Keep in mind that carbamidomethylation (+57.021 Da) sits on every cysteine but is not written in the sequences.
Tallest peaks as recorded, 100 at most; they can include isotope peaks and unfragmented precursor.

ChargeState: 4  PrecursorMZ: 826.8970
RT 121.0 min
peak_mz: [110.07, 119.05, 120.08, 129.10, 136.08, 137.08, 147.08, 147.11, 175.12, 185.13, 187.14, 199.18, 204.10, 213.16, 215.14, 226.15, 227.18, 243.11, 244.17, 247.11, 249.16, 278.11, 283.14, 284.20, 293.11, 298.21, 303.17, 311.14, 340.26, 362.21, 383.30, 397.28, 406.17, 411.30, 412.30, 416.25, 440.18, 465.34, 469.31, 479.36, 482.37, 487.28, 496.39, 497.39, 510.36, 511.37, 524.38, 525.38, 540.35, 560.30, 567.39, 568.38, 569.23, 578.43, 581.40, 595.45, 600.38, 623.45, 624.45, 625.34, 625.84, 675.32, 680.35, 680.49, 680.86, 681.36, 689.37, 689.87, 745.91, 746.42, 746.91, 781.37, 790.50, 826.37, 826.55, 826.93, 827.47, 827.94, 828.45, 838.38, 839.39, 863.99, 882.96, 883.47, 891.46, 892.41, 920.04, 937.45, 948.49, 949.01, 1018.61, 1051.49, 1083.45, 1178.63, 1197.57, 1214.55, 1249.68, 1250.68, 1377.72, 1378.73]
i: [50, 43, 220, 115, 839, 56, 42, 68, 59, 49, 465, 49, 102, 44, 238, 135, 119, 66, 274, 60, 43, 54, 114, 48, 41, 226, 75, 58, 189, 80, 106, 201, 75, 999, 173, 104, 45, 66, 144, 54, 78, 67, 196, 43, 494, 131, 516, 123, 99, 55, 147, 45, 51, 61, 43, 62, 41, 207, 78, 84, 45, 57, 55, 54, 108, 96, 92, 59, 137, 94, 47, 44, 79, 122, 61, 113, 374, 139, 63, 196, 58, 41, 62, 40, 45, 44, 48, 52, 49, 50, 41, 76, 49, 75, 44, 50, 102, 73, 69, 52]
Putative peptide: TIFYEEQGDYYNQYIQACLDHLAPKPK - 99%
Mods: only the fixed ones
Precursor mass error: +1.3 ppm
Matched intensity: 37%
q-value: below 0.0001
Protein: IQ motif containing GTPase activating protein 3 (Iqgap3, F8VQ29)
Protein positions: 1499-1525
Species: Mus musculus
Observed mass: 3303.559 Da
Fragment annotation: imm Y at 136.08; a2 at 187.14; y2 at 244.17; b2 at 215.14; imm F at 120.08; y4 at 469.31; y13(2+) at 745.91; y2-H2O at 226.15; y1-H2O at 129.10; y12-NH3(2+) at 680.86; y11 at 1249.68; y5 at 540.35; y12-NH3(2+) iso1 at 681.36; y13(2+) iso1 at 746.42; y12(2+) at 689.37; y11(2+) at 625.34; b3 at 362.21; y7 at 790.50; y10 at 1178.63; internal-YNQ at 406.17; y11 iso1 at 1250.68; y12 at 1377.72; y1 at 147.11; y15-NH3(2+) at 882.96; imm Y iso1 at 137.08; y12 iso1 at 1378.73; internal-FYEE at 569.23; imm H at 110.07; b9 at 1083.45; y16(2+) at 948.49; y13(2+) iso2 at 746.91; y15(2+) at 891.46; y11(2+) iso1 at 625.84; y20(2+) at 1197.57; y9 at 1018.61; y15-NH3(2+) iso1 at 883.47

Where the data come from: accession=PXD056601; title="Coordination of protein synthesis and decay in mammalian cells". Source organism: Mus musculus. Proteolysis was carried out with trypsin. Instrument: Orbitrap Exploris 480 (fragmentation by HCD).